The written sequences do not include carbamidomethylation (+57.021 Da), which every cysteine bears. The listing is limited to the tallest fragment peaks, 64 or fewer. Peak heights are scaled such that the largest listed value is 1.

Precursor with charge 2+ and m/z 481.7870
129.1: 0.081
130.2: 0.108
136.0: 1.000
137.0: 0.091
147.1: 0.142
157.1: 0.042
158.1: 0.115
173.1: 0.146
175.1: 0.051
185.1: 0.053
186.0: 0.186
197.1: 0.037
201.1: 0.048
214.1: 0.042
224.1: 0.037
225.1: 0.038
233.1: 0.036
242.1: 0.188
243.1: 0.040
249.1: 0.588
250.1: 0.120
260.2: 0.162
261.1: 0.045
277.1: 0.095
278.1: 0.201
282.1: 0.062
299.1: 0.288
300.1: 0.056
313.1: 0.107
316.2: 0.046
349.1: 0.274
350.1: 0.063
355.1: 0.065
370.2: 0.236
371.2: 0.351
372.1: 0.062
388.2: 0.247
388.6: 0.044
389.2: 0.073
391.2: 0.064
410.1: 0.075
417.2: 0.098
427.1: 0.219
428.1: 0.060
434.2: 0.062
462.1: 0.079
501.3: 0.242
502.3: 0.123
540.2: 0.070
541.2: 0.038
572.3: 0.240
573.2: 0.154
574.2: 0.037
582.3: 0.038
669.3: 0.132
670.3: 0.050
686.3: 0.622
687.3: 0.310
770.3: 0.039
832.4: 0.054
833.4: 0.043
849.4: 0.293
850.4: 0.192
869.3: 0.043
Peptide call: IYNAIQLK
Confidence: 99%
Molecular formula: C45H75N11O12
Mass error: -0.2 ppm
Matched intensity: 61%
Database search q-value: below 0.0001
Species: Trichodesmium erythraeum
Fragment assignments:
129.1: 0.081 "y1-H2O"
130.2: 0.108 "n/a"
136.0: 1.000 "imm. Y"
137.0: 0.091 "n/a"
147.1: 0.142 "y1"
157.1: 0.042 "n/a"
158.1: 0.115 "n/a"
173.1: 0.146 "n/a"
175.1: 0.051 "n/a"
185.1: 0.053 "n/a"
186.0: 0.186 "n/a"
197.1: 0.037 "n/a"
201.1: 0.048 "n/a"
214.1: 0.042 "n/a"
224.1: 0.037 "n/a"
225.1: 0.038 "n/a"
233.1: 0.036 "n/a"
242.1: 0.188 "y2-H2O"
243.1: 0.040 "n/a"
249.1: 0.588 "a2"
250.1: 0.120 "n/a"
260.2: 0.162 "y2"
261.1: 0.045 "n/a"
277.1: 0.095 "b2"
278.1: 0.201 "n/a"
282.1: 0.062 "n/a"
299.1: 0.288 "n/a"
300.1: 0.056 "n/a"
313.1: 0.107 "n/a"
316.2: 0.046 "n/a"
349.1: 0.274 "n/a"
350.1: 0.063 "n/a"
355.1: 0.065 "n/a"
370.2: 0.236 "y3-H2O"
371.2: 0.351 "y3-NH3"
372.1: 0.062 "y3-NH3 13C"
388.2: 0.247 "y3"
388.6: 0.044 "n/a"
389.2: 0.073 "n/a"
391.2: 0.064 "b3"
410.1: 0.075 "n/a"
417.2: 0.098 "n/a"
427.1: 0.219 "n/a"
428.1: 0.060 "n/a"
434.2: 0.062 "a4"
462.1: 0.079 "b4"
501.3: 0.242 "y4"
502.3: 0.123 "n/a"
540.2: 0.070 "n/a"
541.2: 0.038 "n/a"
572.3: 0.240 "y5"
573.2: 0.154 "n/a"
574.2: 0.037 "n/a"
582.3: 0.038 "n/a"
669.3: 0.132 "y6-NH3"
670.3: 0.050 "y6-NH3 13C"
686.3: 0.622 "y6"
687.3: 0.310 "y6 13C"
770.3: 0.039 "n/a"
832.4: 0.054 "y7-NH3"
833.4: 0.043 "n/a"
849.4: 0.293 "y7"
850.4: 0.192 "y7 13C"
869.3: 0.043 "n/a"

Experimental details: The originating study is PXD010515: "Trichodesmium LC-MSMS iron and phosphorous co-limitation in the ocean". The sample comes from Trichodesmium erythraeum IMS101. Protein cleavage by trypsin. Note that the instrument was Orbitrap Fusion. Fragment m/z values are accurate only to about 0.5.